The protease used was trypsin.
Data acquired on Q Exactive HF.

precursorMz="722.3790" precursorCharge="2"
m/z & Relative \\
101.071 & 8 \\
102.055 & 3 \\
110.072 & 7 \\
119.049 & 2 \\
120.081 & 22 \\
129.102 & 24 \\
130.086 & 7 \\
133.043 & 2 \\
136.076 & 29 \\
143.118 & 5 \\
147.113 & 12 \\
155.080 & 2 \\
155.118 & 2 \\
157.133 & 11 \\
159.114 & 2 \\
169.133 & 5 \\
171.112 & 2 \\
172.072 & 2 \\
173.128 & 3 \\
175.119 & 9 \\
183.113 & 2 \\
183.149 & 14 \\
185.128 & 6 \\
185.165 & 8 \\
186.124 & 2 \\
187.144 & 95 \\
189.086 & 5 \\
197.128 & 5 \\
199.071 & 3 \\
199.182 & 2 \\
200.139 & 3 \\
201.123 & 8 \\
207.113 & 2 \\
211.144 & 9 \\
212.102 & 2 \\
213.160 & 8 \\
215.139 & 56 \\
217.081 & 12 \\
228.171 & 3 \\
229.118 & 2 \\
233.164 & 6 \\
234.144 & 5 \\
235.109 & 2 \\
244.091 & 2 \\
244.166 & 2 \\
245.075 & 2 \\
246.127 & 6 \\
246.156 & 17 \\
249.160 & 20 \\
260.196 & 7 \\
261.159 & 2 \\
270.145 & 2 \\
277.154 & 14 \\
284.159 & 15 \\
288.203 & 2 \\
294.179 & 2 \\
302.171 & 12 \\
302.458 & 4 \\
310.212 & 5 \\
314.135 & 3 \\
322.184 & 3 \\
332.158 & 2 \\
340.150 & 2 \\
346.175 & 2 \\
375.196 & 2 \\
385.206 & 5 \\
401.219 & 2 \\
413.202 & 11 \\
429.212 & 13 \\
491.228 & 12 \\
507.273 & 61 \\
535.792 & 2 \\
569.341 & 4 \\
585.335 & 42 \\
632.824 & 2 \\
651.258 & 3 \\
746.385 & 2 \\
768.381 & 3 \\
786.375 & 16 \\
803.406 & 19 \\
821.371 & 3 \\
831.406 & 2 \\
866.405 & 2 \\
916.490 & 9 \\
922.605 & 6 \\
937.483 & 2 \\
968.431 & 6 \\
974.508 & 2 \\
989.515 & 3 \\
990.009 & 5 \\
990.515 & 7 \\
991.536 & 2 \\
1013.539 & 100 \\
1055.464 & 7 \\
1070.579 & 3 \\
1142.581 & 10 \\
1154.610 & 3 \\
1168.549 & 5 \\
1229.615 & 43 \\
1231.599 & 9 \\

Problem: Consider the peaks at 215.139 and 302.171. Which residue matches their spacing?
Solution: Gap: 87.032 | Match: serine (S) | Residue mass: 87.032

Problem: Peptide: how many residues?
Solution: It has 12 residues.

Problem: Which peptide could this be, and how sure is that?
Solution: TLSEPIW[+31.9898]PIEAR
ID confidence: 90%
Close rivals: n/a

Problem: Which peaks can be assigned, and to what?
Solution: 102.06 E immonium; 173.13 internal LS-CO; 175.12 y1; 183.11 internal LS-H2O; 183.15 internal PI-CO; 187.14 a2; 189.09 internal SE-CO; 197.13 b2-H2O; 199.07 internal SE-H2O; 201.12 internal LS; 211.14 internal PI; 215.14 b2; 217.08 internal SE; 246.16 y2; 284.16 b3-H2O; 302.17 b3; 314.14 internal SEP; 332.16 internal IW[+31.9898]; 375.20 y3; 413.20 b4-H2O; 429.21 internal PIW[+31.9898]; 507.27 y8++; 585.34 y5; 786.38 y6-NH3; 803.41 y6; 916.49 y7; 1013.54 y8; 1142.58 y9; 1229.62 y10